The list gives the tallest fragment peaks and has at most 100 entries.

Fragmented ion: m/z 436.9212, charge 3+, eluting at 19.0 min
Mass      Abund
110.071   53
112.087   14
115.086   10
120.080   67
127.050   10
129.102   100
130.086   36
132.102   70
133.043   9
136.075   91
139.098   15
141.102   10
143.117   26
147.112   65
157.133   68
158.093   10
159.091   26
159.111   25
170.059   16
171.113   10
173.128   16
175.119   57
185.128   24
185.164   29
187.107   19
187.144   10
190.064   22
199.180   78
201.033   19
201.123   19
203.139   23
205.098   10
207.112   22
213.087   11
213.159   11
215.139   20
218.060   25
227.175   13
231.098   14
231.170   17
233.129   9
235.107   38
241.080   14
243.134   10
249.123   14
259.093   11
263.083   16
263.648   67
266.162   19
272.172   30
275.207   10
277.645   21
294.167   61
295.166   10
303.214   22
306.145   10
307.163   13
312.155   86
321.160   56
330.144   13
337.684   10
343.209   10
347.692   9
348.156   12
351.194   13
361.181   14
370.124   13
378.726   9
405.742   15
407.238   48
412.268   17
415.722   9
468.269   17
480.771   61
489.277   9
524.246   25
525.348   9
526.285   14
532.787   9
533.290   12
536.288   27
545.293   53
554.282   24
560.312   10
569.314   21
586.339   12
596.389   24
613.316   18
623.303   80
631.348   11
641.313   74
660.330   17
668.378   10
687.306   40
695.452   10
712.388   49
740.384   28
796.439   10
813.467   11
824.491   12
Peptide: LIEEEVALHKK (high, 90%)
Modifications: none
Precursor error: -2.4 ppm
Intensity explained: 18%
Backbone bonds with an ion: 8 of 10
Interpreted peaks:
147.112 → y1
275.207 → y2
412.268 → y3
525.348 → y4
596.389 → y5
695.452 → y6
824.491 → y7
227.175 → b2
129.102 → y1-H2O
130.086 → y1-NH3
468.269 → y8-H2O(2+)
532.787 → y9-H2O(2+)
533.290 → y9-NH3(2+)
199.180 → a2
110.071 → imm(H)

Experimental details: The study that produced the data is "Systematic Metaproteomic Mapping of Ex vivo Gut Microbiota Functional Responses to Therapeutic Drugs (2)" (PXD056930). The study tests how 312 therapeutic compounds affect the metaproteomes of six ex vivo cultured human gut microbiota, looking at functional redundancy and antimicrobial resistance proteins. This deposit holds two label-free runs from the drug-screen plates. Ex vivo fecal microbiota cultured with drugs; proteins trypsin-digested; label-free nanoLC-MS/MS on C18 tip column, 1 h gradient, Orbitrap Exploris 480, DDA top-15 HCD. Sample details: organism: human gut metagenome; material: feces (ex vivo cultured gut microbiota). Protease for the digest: trypsin. Instrument: Orbitrap Exploris 480, HCD.